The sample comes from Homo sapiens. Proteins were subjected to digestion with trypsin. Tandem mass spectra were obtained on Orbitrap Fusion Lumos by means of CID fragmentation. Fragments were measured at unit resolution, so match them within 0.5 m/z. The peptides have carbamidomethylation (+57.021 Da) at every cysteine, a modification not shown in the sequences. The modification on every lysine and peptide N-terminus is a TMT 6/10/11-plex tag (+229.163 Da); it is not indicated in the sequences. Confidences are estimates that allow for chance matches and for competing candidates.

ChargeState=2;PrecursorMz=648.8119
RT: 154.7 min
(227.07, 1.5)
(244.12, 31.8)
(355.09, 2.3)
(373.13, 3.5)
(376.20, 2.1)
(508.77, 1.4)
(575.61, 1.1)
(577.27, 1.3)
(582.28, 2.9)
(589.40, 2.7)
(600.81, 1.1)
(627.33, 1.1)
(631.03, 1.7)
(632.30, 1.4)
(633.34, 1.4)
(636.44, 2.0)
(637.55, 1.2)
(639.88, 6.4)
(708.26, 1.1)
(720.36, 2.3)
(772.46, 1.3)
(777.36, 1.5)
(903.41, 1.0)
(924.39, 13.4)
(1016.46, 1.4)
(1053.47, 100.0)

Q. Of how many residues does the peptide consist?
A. 9 amino acid residues.

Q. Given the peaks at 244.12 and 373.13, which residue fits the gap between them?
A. The gap amounts to 129.01; the matching residue is glutamate (E) at residue mass 129.04.

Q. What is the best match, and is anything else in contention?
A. MLDMGFEPQ - 99%

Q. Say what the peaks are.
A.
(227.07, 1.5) ?
(244.12, 31.8) y2
(355.09, 2.3) y3-H2O
(373.13, 3.5) y3
(376.20, 2.1) ?
(508.77, 1.4) ?
(575.61, 1.1) ?
(577.27, 1.3) ?
(582.28, 2.9) ?
(589.40, 2.7) b3
(600.81, 1.1) ?
(627.33, 1.1) ?
(631.03, 1.7) ?
(632.30, 1.4) ?
(633.34, 1.4) ?
(636.44, 2.0) ?
(637.55, 1.2) ?
(639.88, 6.4) parent-H2O++
(708.26, 1.1) ?
(720.36, 2.3) b4
(772.46, 1.3) ?
(777.36, 1.5) b5
(903.41, 1.0) ?
(924.39, 13.4) b6
(1016.46, 1.4) ?
(1053.47, 100.0) b7